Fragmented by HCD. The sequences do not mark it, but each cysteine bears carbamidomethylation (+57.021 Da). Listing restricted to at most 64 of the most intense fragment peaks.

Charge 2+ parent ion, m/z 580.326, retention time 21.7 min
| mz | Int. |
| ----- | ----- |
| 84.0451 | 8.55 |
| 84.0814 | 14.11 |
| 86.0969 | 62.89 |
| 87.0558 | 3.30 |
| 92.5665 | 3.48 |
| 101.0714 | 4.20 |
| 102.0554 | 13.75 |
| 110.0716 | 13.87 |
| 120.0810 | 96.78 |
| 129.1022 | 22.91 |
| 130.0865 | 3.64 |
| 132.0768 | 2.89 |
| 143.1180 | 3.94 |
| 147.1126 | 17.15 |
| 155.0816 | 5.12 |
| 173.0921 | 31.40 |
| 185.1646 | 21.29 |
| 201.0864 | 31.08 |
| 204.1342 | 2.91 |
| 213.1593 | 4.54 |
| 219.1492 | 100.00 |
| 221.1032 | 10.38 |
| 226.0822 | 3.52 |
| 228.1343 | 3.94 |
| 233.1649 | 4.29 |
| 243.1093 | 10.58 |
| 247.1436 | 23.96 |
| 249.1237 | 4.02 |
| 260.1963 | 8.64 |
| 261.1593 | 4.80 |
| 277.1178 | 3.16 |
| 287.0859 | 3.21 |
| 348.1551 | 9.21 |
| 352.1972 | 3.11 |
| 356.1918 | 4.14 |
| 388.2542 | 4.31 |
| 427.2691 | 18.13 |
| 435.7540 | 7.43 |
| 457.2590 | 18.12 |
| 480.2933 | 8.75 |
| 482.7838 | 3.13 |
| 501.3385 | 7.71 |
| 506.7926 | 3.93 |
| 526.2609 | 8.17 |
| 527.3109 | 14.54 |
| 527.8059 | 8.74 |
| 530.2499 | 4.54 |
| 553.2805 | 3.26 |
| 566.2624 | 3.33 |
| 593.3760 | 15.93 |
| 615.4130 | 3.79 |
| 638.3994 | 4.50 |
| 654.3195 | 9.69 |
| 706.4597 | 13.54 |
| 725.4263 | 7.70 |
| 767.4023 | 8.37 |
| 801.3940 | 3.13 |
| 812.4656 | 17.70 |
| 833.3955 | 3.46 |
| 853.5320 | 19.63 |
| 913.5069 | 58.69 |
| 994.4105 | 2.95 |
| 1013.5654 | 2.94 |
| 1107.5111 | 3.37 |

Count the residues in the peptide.
It contains 10 residues.

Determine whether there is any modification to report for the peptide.
Nope.

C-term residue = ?
Lysine, K.

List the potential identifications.
FVTSSHLQLK
Match probability: 99%

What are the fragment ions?
y1 = 147.11, y2 = 260.20, y3 = 388.25, y4 = 501.34, y5 = 638.40, y6 = 725.43, y7 = 812.47, y8 = 913.51, y8++ = 457.26, y9++ = 506.79, b2 = 247.14, y1-H2O = 129.10, y1-NH3 = 130.09, a2 = 219.15, imm Q-NH3 = 84.05, imm K-NH3 = 84.08, imm L/I = 86.10, imm Q = 101.07, imm H = 110.07, imm F = 120.08

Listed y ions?
y1, y2, y3, y4, y5, y6, y7, y8 and y9.

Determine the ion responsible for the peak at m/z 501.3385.
At m/z 501.3385: y4, corresponding to the last 4 residues (LQLK), charge 1+.

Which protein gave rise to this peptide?
Nucleolar pre-ribosomal-associated protein 1 (URB1, O60287), residues 645 to 654.

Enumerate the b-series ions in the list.
b2.